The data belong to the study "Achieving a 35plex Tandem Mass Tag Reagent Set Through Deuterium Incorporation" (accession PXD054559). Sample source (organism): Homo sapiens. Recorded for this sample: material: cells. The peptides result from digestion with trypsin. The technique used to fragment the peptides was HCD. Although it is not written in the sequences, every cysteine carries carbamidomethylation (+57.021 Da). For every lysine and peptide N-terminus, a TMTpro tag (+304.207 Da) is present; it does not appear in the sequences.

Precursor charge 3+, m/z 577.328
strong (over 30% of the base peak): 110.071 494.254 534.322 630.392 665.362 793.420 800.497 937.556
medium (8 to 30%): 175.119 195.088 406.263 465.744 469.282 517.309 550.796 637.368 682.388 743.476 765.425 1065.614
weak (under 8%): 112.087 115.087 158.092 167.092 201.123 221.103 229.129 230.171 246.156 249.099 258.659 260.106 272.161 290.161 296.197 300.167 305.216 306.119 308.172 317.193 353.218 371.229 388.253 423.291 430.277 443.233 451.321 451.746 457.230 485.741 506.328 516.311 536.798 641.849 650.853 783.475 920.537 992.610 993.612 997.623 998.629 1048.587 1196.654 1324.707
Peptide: TQMQHGLISIAAR
ID confidence: confident
Modifications: only the fixed ones
Chemical formula: C68[13C]7H129N21[15N]2O21S
Monoisotopic mass: 1728.9630 Da
Share of listed intensity explained: 90%
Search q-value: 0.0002
Source protein: Ral GTPase-activating protein subunit alpha-1 (RALGAPA1, Q6GYQ0)
Position in protein: 1495-1507
Protein's organism: Homo sapiens
Assigned peaks: 175.12 is y1; 246.16 is y2; 317.19 is y3; 430.28 is y4; 517.31 is y5; 630.39 is y6; 743.48 is y7; 800.50 is y8; 937.56 is y9; 469.28 is y9(2+); 1065.61 is y10; 1196.65 is y11; 1324.71 is y12; 406.26 is b1; 534.32 is b2; 665.36 is b3; 793.42 is b4; 465.74 is b5(2+); 494.25 is b6(2+); 550.80 is b7(2+); 650.85 is b9(2+); 158.09 is y1-NH3; 229.13 is y2-NH3; 300.17 is y3-NH3; 783.48 is y8-NH3; 920.54 is y9-NH3; 1048.59 is y10-NH3; 516.31 is b2-H2O; 457.23 is b5-NH3(2+); 485.74 is b6-NH3(2+); 641.85 is b9-H2O(2+); 506.33 is a2; 637.37 is a3; 765.43 is a4; 167.09 is internal HG-CO; 195.09 is internal HG; 201.12 is internal IS; 260.11 is internal QM; 272.16 is internal SIA; 308.17 is internal HGL; 371.23 is internal GLIS; 110.07 is immonium H; 112.09 is immonium R-NH3; 305.22 is tag ion